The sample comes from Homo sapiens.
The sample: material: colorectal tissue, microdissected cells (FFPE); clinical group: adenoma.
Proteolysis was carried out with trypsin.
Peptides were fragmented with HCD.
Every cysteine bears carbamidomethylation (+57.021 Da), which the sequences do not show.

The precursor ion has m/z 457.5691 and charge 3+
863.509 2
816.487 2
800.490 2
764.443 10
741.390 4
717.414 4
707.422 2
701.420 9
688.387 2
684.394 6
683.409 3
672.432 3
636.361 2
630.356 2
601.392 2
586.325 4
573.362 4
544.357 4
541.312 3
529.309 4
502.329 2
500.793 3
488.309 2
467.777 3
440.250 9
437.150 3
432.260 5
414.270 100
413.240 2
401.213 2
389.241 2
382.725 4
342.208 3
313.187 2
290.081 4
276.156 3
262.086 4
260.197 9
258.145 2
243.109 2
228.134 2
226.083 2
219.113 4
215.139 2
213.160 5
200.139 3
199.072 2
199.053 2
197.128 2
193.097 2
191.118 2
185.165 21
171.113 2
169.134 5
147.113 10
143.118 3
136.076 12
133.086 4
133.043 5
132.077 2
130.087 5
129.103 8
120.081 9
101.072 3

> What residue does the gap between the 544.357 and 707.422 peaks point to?
The step is 163.065; tyrosine (Y) has residue mass 163.063 and matches it.

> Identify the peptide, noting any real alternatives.
* CEFAVGYQRLK [0.99]

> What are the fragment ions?
101.07 Imm-Q, 120.08 Imm-F, 129.10 y1-18, 130.09 y1-17, 133.04 a1, 136.08 Imm-Y, 147.11 y1, 200.14 y3-17^2, 228.13 internal AVG, 260.20 y2, 262.09 a2, 290.08 b2, 382.73 y6^2, 432.26 y7^2, 437.15 b3, 467.78 y8^2, 541.31 y9^2, 544.36 y4, 707.42 y5, 764.44 y6, 863.51 y7

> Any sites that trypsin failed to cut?
1 missed, following R9.

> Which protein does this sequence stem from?
Leucine--tRNA ligase, cytoplasmic (LARS1, Q9P2J5), residues 70 to 80.

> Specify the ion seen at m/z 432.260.
m/z 432.260 corresponds to y7^2, i.e. the last 7 residues (VGYQRLK), charge 2+.

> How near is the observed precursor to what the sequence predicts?
The theoretical value, m/z 457.5677, yields a relative error of +3.1 ppm.